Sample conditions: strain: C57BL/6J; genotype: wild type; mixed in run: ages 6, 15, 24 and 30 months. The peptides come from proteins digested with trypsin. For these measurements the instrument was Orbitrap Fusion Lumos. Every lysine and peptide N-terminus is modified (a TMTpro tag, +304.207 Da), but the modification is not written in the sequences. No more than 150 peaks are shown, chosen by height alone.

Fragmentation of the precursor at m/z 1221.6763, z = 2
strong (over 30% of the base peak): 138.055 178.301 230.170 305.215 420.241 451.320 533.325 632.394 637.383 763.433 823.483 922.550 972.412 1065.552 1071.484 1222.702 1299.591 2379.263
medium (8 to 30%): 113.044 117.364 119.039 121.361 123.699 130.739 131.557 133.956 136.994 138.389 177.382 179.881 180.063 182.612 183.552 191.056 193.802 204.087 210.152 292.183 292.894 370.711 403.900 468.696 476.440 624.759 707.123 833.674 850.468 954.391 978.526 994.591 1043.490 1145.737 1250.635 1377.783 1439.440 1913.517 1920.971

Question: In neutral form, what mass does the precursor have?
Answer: 2441.338 Da, which is the difference m/z − 1.00728 multiplied by 2.

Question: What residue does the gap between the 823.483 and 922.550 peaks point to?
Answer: They sit 99.067 apart, and that matches valine (V) (residue mass 99.068).

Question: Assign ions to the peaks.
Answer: 451.320 [y1+] | 637.383 [y3+] | 823.483 [y5+] | 922.550 [y6+] | 1377.783 [y11+] | 420.241 [b1+] | 533.325 [b2+] | 632.394 [b3+] | 763.433 [b4+] | 850.468 [b5+] | 978.526 [b6+] | 1065.552 [b7+] | 305.215 [cleaved tag]

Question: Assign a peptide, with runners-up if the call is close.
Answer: DIVMSQSPSSLAVSVGEK 0.99

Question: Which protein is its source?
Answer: ENSMUSG00000076577 protein (Igkv8-30, Q52L64), residues 21 to 38 (shared; other genes: 2).

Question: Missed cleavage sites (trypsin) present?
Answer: No site was missed.